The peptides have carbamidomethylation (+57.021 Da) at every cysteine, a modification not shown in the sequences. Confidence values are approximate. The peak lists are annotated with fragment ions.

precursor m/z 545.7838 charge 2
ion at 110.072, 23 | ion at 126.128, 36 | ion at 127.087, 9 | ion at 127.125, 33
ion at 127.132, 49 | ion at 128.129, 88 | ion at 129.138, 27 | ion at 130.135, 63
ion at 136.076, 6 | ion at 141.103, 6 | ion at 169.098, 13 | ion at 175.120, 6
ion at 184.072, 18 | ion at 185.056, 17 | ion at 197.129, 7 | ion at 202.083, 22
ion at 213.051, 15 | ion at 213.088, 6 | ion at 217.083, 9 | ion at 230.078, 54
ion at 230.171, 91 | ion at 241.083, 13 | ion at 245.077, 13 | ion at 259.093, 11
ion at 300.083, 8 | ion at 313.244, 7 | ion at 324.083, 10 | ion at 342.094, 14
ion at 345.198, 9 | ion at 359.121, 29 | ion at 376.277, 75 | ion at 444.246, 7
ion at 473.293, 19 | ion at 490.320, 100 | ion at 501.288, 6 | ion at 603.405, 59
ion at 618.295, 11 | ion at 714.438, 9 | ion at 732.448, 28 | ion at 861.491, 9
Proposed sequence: unidentified
Precursor neutral mass: 1089.553 Da

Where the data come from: The analysed material came from Mus musculus. Experimental condition: strain: C57BL/6J; material: pancreatic islets.